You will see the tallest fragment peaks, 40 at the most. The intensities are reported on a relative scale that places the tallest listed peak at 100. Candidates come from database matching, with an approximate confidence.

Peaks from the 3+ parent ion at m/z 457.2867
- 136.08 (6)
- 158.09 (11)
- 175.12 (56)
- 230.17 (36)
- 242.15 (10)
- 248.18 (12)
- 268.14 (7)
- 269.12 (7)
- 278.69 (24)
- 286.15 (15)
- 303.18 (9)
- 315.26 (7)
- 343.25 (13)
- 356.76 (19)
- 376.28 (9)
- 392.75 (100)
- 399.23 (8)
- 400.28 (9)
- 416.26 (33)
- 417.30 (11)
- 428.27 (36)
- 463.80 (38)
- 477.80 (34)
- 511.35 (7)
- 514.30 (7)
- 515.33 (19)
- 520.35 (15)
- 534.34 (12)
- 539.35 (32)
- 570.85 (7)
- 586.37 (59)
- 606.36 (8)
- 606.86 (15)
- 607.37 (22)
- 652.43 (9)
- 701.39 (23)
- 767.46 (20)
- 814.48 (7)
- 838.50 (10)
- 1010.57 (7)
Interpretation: [TMT6plex]-LGRLDAVLQR
Estimated confidence: 99%
Not ruled out: nothing close
Elemental formula: C57[13C]4H109N18[15N]O16; Monoisotopic mass: 1368.8404 Da; Precursor error: -1.6 ppm; Explained intensity: 77%; Measured neutral mass: 1368.838 Da; Order not fixed by the main ion series: none
Fragment assignments: y1-NH3 = 158.09; y1 = 175.12; intact tag = 230.17; int. LQ = 242.15; b3(2+) = 278.69; y2-NH3 = 286.15; y2 = 303.18; a1 = 315.26; b1 = 343.25; b5(2+) = 392.75; y3-NH3 = 399.23; b2 = 400.28; y3 = 416.26; b6(2+) = 428.27; b7(2+) = 477.80; y9(2+) = 514.30; y4 = 515.33; b8(2+) = 534.34; b3-NH3 = 539.35; y5 = 586.37; b4-NH3 = 652.43; y6 = 701.39; b5-NH3 = 767.46; y7 = 814.48; b6-NH3 = 838.50; y9-NH3 = 1010.57

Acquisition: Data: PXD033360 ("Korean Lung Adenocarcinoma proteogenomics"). In terms of species, the sample is from Homo sapiens. Conditions of this sample: material: lung tissue; clinical group: never-smoker lung adenocarcinoma without EGFR or ALK alteration; extract: tryptic peptides, high-pH reversed-phase fraction, global proteome; fraction: 18. The protease used was trypsin. Fragmentation: HCD; instrument: Q Exactive.